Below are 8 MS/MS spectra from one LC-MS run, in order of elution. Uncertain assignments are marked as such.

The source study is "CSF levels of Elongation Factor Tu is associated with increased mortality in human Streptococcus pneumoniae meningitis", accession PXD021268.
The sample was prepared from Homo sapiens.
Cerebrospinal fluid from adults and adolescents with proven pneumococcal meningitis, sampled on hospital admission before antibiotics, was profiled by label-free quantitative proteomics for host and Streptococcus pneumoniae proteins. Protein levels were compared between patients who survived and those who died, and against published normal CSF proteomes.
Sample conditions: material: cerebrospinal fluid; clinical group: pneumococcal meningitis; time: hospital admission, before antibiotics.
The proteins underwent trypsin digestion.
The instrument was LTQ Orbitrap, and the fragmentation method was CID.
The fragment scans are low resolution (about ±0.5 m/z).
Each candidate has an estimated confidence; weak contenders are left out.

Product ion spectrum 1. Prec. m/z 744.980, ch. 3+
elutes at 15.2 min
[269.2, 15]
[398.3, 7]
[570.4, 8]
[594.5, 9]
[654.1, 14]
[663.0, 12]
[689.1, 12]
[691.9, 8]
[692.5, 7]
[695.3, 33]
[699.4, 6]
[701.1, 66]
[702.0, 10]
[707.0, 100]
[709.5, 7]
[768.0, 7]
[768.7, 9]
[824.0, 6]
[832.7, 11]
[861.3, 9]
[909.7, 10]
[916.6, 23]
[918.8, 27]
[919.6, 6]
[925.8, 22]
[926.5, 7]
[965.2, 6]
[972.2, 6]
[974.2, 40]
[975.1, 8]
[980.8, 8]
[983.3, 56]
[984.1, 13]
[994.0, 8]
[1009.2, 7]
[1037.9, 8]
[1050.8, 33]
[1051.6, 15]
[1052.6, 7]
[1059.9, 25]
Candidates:
#1 MHEGDEGPGH(+57.02)HHKPGLGEGTP, long shot
#2 MHEGDEGPGHH(+57.02)HKPGLGEGTP, long shot
#3 MHEGDEGPGHHH(+57.02)KPGLGEGTP, long shot
Assignments under the best match:
[269.2, 15] = b2
[398.3, 7] = b3
[570.4, 8] = b5
[594.5, 9] = n/a
[654.1, 14] = b18 3+ or y12-NH3 2+
[663.0, 12] = n/a
[689.1, 12] = n/a
[691.9, 8] = n/a
[692.5, 7] = n/a
[695.3, 33] = n/a
[699.4, 6] = b6
[701.1, 66] = n/a
[702.0, 10] = n/a
[707.0, 100] = b20 3+
[709.5, 7] = y8-H2O
[768.0, 7] = y15 2+
[768.7, 9] = n/a
[824.0, 6] = n/a
[832.7, 11] = y16 2+
[861.3, 9] = n/a
[909.7, 10] = n/a
[916.6, 23] = n/a
[918.8, 27] = y18 2+
[919.6, 6] = n/a
[925.8, 22] = n/a
[926.5, 7] = n/a
[965.2, 6] = n/a
[972.2, 6] = n/a
[974.2, 40] = y19-H2O 2+
[975.1, 8] = n/a
[980.8, 8] = b18 2+
[983.3, 56] = y19 2+
[984.1, 13] = n/a
[994.0, 8] = n/a
[1009.2, 7] = b19 2+
[1037.9, 8] = n/a
[1050.8, 33] = n/a
[1051.6, 15] = n/a
[1052.6, 7] = n/a
[1059.9, 25] = b20 2+

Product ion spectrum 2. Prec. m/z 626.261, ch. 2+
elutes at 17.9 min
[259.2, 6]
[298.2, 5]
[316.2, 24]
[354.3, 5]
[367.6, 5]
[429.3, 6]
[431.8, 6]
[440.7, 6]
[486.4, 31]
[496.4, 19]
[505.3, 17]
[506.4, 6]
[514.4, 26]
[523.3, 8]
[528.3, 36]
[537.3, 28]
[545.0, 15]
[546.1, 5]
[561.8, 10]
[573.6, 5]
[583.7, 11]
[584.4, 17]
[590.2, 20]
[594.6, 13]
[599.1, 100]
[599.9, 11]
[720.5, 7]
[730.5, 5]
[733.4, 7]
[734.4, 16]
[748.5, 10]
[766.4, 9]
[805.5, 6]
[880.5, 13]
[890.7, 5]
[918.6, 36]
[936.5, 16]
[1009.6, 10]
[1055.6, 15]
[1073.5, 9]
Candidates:
#1 ELEEQHGIHC(+57.02), near certain
Assignments:
[259.2, 6] = n/a
[298.2, 5] = y2-H2O
[316.2, 24] = y2
[354.3, 5] = b3-H2O
[367.6, 5] = n/a
[429.3, 6] = y3
[431.8, 6] = y7-H2O 2+
[440.7, 6] = y7 2+
[486.4, 31] = y4
[496.4, 19] = y8-H2O 2+
[505.3, 17] = y8 2+
[506.4, 6] = n/a
[514.4, 26] = n/a
[523.3, 8] = n/a
[528.3, 36] = n/a
[537.3, 28] = n/a
[545.0, 15] = n/a
[546.1, 5] = n/a
[561.8, 10] = y9 2+
[573.6, 5] = n/a
[583.7, 11] = n/a
[584.4, 17] = n/a
[590.2, 20] = n/a
[594.6, 13] = n/a
[599.1, 100] = n/a
[599.9, 11] = n/a
[720.5, 7] = n/a
[730.5, 5] = n/a
[733.4, 7] = y6-H2O
[734.4, 16] = y6-NH3
[748.5, 10] = b6-H2O
[766.4, 9] = b6
[805.5, 6] = b7-H2O
[880.5, 13] = y7
[890.7, 5] = n/a
[918.6, 36] = b8-H2O
[936.5, 16] = b8
[1009.6, 10] = y8
[1055.6, 15] = b9-H2O
[1073.5, 9] = b9

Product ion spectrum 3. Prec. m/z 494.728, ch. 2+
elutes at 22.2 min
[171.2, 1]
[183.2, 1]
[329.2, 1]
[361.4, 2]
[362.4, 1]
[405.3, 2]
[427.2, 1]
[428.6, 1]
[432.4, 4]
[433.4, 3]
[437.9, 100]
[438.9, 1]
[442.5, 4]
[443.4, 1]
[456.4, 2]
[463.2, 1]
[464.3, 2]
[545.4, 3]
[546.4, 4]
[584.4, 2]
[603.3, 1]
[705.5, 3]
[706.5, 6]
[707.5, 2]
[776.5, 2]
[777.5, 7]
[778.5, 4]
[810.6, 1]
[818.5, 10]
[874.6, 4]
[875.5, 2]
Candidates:
#1 AVGDKLPEC(+57.02), long shot
Assignments:
[171.2, 1] = n/a
[183.2, 1] = n/a
[329.2, 1] = n/a
[361.4, 2] = n/a
[362.4, 1] = n/a
[405.3, 2] = y3
[427.2, 1] = n/a
[428.6, 1] = n/a
[432.4, 4] = n/a
[433.4, 3] = n/a
[437.9, 100] = n/a
[438.9, 1] = n/a
[442.5, 4] = n/a
[443.4, 1] = n/a
[456.4, 2] = n/a
[463.2, 1] = n/a
[464.3, 2] = n/a
[545.4, 3] = n/a
[546.4, 4] = n/a
[584.4, 2] = b6
[603.3, 1] = n/a
[705.5, 3] = n/a
[706.5, 6] = n/a
[707.5, 2] = n/a
[776.5, 2] = n/a
[777.5, 7] = n/a
[778.5, 4] = n/a
[810.6, 1] = n/a
[818.5, 10] = y7
[874.6, 4] = n/a
[875.5, 2] = n/a

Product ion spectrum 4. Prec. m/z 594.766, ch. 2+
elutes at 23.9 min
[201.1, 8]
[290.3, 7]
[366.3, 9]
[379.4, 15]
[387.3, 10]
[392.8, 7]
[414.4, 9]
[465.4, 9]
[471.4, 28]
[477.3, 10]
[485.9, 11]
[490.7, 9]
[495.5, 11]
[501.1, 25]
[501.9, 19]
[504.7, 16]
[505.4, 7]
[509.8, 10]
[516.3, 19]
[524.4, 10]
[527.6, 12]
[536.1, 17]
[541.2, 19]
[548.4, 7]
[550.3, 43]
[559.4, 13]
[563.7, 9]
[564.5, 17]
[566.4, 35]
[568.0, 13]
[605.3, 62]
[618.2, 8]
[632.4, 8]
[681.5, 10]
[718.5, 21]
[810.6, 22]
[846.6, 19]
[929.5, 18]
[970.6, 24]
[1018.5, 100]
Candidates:
#1 AVGDKLPEC(+57.02)EA, near certain
Assignments:
[201.1, 8] = y2-H2O
[290.3, 7] = n/a
[366.3, 9] = n/a
[379.4, 15] = y3
[387.3, 10] = n/a
[392.8, 7] = n/a
[414.4, 9] = n/a
[465.4, 9] = n/a
[471.4, 28] = b5
[477.3, 10] = n/a
[485.9, 11] = b9 2+
[490.7, 9] = n/a
[495.5, 11] = n/a
[501.1, 25] = n/a
[501.9, 19] = n/a
[504.7, 16] = n/a
[505.4, 7] = n/a
[509.8, 10] = y9 2+
[516.3, 19] = n/a
[524.4, 10] = n/a
[527.6, 12] = n/a
[536.1, 17] = n/a
[541.2, 19] = n/a
[548.4, 7] = n/a
[550.3, 43] = b10 2+ or y10-H2O 2+
[559.4, 13] = y10 2+
[563.7, 9] = n/a
[564.5, 17] = n/a
[566.4, 35] = b6-H2O
[568.0, 13] = n/a
[605.3, 62] = y5
[618.2, 8] = n/a
[632.4, 8] = n/a
[681.5, 10] = b7
[718.5, 21] = y6
[810.6, 22] = b8
[846.6, 19] = y7
[929.5, 18] = n/a
[970.6, 24] = b9
[1018.5, 100] = y9

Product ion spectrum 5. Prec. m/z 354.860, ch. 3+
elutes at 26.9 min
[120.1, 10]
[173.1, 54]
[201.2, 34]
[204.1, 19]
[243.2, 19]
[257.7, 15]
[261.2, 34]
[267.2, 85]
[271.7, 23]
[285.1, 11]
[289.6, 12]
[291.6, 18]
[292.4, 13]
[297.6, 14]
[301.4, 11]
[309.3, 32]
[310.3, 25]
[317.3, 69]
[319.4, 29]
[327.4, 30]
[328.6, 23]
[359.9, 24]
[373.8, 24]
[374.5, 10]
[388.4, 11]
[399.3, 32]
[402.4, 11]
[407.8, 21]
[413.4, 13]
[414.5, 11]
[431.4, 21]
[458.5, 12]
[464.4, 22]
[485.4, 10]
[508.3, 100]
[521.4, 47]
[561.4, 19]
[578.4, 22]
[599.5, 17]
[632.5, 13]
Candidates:
#1 KDLQNFLK(+57.02), long shot
#2 (+57.02)-KDLQNFLK, long shot
#3 KD(+57.02)LQNFLK, long shot
#4 K(+57.02)DLQNFLK, long shot
Assignments under the best match:
[120.1, 10] = imm(F)
[173.1, 54] = n/a
[201.2, 34] = n/a
[204.1, 19] = y1
[243.2, 19] = b4 2+
[257.7, 15] = n/a
[261.2, 34] = n/a
[267.2, 85] = n/a
[271.7, 23] = n/a
[285.1, 11] = n/a
[289.6, 12] = n/a
[291.6, 18] = n/a
[292.4, 13] = n/a
[297.6, 14] = n/a
[301.4, 11] = n/a
[309.3, 32] = n/a
[310.3, 25] = n/a
[317.3, 69] = y2
[319.4, 29] = n/a
[327.4, 30] = n/a
[328.6, 23] = n/a
[359.9, 24] = n/a
[373.8, 24] = b6 2+
[374.5, 10] = n/a
[388.4, 11] = n/a
[399.3, 32] = n/a
[402.4, 11] = n/a
[407.8, 21] = n/a
[413.4, 13] = n/a
[414.5, 11] = n/a
[431.4, 21] = n/a
[458.5, 12] = n/a
[464.4, 22] = y3
[485.4, 10] = b4
[508.3, 100] = n/a
[521.4, 47] = n/a
[561.4, 19] = n/a
[578.4, 22] = y4
[599.5, 17] = b5
[632.5, 13] = n/a

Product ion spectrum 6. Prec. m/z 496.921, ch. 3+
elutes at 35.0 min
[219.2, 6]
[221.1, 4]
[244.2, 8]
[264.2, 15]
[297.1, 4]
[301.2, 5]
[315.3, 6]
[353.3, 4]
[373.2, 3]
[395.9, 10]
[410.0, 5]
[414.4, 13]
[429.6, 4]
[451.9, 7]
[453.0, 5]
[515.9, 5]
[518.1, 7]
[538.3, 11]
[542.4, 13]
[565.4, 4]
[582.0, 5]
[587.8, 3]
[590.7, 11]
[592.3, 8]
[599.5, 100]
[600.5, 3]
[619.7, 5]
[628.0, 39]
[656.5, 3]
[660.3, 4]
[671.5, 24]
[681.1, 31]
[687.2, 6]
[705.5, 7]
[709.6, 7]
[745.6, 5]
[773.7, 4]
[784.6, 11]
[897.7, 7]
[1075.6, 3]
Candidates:
#1 (+57.02)-AYYHLLEQVAPK, toss-up
#2 AYYH(+57.02)LLEQVAPK, long shot
Assignments under the best match:
[219.2, 6] = n/a
[221.1, 4] = n/a
[244.2, 8] = y2
[264.2, 15] = a2
[297.1, 4] = n/a
[301.2, 5] = n/a
[315.3, 6] = y3
[353.3, 4] = b5 2+
[373.2, 3] = n/a
[395.9, 10] = n/a
[410.0, 5] = b6 2+
[414.4, 13] = y4
[429.6, 4] = n/a
[451.9, 7] = n/a
[453.0, 5] = n/a
[515.9, 5] = n/a
[518.1, 7] = y9 2+
[538.3, 11] = b8 2+
[542.4, 13] = y5
[565.4, 4] = n/a
[582.0, 5] = n/a
[587.8, 3] = n/a
[590.7, 11] = y10-H2O 2+
[592.3, 8] = b4
[599.5, 100] = y10 2+
[600.5, 3] = n/a
[619.7, 5] = n/a
[628.0, 39] = n/a
[656.5, 3] = n/a
[660.3, 4] = n/a
[671.5, 24] = y6
[681.1, 31] = y11 2+
[687.2, 6] = n/a
[705.5, 7] = b5
[709.6, 7] = n/a
[745.6, 5] = n/a
[773.7, 4] = n/a
[784.6, 11] = y7
[897.7, 7] = y8
[1075.6, 3] = b8

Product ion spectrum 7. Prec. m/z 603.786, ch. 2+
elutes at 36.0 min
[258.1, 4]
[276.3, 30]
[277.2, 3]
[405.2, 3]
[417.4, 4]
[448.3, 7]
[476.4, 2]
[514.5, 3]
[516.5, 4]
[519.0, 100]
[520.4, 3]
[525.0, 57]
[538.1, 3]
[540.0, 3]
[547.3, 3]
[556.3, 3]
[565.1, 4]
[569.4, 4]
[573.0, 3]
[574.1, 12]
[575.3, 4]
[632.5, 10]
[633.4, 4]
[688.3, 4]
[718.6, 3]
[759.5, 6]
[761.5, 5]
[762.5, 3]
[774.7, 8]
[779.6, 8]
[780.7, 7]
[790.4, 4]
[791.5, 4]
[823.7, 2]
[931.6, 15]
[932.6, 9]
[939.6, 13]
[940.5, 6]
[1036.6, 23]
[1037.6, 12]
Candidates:
#1 (+57.02)-IPC(+57.02)FLAGDTR, likely
Assignments:
[258.1, 4] = n/a
[276.3, 30] = y2
[277.2, 3] = n/a
[405.2, 3] = n/a
[417.4, 4] = n/a
[448.3, 7] = y4
[476.4, 2] = n/a
[514.5, 3] = n/a
[516.5, 4] = n/a
[519.0, 100] = y9 2+
[520.4, 3] = n/a
[525.0, 57] = n/a
[538.1, 3] = n/a
[540.0, 3] = n/a
[547.3, 3] = a4
[556.3, 3] = n/a
[565.1, 4] = n/a
[569.4, 4] = n/a
[573.0, 3] = n/a
[574.1, 12] = n/a
[575.3, 4] = n/a
[632.5, 10] = y6
[633.4, 4] = y6 isotope
[688.3, 4] = b5
[718.6, 3] = n/a
[759.5, 6] = b6
[761.5, 5] = y7-H2O
[762.5, 3] = n/a
[774.7, 8] = n/a
[779.6, 8] = y7
[780.7, 7] = n/a
[790.4, 4] = n/a
[791.5, 4] = n/a
[823.7, 2] = n/a
[931.6, 15] = b8
[932.6, 9] = b8 isotope
[939.6, 13] = y8
[940.5, 6] = y8 isotope
[1036.6, 23] = y9
[1037.6, 12] = y9 isotope

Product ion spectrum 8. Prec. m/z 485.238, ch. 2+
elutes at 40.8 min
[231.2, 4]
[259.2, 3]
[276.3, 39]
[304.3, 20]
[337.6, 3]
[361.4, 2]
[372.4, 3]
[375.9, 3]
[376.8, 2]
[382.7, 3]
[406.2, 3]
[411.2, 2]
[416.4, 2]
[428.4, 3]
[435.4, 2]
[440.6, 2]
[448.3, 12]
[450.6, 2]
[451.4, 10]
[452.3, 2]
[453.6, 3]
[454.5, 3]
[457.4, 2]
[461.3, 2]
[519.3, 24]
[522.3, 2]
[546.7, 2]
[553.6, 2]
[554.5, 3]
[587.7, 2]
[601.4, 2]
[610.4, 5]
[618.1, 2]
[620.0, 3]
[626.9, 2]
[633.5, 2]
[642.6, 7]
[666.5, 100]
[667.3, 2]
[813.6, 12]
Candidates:
#1 (+57.02)-VFFASWR, likely
Assignments:
[231.2, 4] = n/a
[259.2, 3] = n/a
[276.3, 39] = a2
[304.3, 20] = b2
[337.6, 3] = n/a
[361.4, 2] = y2
[372.4, 3] = n/a
[375.9, 3] = n/a
[376.8, 2] = n/a
[382.7, 3] = n/a
[406.2, 3] = n/a
[411.2, 2] = n/a
[416.4, 2] = n/a
[428.4, 3] = n/a
[435.4, 2] = n/a
[440.6, 2] = n/a
[448.3, 12] = y3
[450.6, 2] = n/a
[451.4, 10] = b3
[452.3, 2] = b3 isotope
[453.6, 3] = n/a
[454.5, 3] = n/a
[457.4, 2] = n/a
[461.3, 2] = n/a
[519.3, 24] = y4
[522.3, 2] = b4
[546.7, 2] = n/a
[553.6, 2] = n/a
[554.5, 3] = n/a
[587.7, 2] = n/a
[601.4, 2] = n/a
[610.4, 5] = n/a
[618.1, 2] = n/a
[620.0, 3] = n/a
[626.9, 2] = n/a
[633.5, 2] = n/a
[642.6, 7] = n/a
[666.5, 100] = y5
[667.3, 2] = y5 isotope
[813.6, 12] = y6